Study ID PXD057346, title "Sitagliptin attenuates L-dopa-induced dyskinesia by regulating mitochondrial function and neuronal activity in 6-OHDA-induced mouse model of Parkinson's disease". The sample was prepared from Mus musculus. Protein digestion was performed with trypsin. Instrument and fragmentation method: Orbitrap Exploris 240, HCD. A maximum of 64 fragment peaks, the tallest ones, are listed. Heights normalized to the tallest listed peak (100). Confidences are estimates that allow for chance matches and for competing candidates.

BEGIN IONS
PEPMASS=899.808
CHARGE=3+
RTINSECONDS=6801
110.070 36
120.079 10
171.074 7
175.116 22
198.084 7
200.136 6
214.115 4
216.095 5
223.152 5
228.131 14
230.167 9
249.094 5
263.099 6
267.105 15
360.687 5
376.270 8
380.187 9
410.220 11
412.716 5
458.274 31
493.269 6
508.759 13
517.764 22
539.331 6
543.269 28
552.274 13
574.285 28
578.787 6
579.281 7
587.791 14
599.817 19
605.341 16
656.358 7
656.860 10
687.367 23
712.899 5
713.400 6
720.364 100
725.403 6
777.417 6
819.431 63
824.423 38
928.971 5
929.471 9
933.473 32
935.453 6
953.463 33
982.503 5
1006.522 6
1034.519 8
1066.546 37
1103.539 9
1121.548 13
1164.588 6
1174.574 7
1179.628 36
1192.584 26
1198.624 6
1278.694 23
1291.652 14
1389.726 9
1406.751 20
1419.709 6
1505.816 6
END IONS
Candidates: {"(+229.16)-K(+100.02)FDVNTSAVQVLIEHIGNLDR": "90%"}
Mods: a TMT 6/10/11-plex tag on the N-terminus and succinylation on K1 | Elemental formula: C116[13C]4H194N31[15N]O38 | Share of listed intensity explained: 85% | Cleavages seen: 17 of 20 | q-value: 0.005 | Residues whose order the peaks leave open: G17-D20
Annotated peaks:
b3: 720.36
b4: 819.43
y7: 824.42
y9: 1066.55
immonium H: 110.07
y10: 1179.63
y8: 953.46
b5: 933.47
b1: 458.27
y5: 574.29
b8: 1192.58
y11: 1278.69
y6: 687.37
b6++: 517.76
y1: 175.12
y12: 1406.75
b2: 605.34
EH internal: 267.11
VQ internal: 228.13
b9: 1291.65
b8-H2O++: 587.79
b7: 1121.55
b6-H2O++: 508.76
b7-H2O++: 552.27
b4++: 410.22
immonium F: 120.08
tag ion: 230.17
b7-H2O: 1103.54
y12-NH3: 1389.73
IEH internal: 380.19
b6: 1034.52
NT-H2O internal: 198.08
b8-H2O: 1174.57
FD internal: 263.10
y13: 1505.82
b10: 1419.71
a8: 1164.59
a6: 1006.52
LIEH internal: 493.27
VQ-CO internal: 200.14
y8-H2O: 935.45
b3++: 360.69
EH-H2O internal: 249.09
NT internal: 216.10
y7++: 412.72
VN internal: 214.12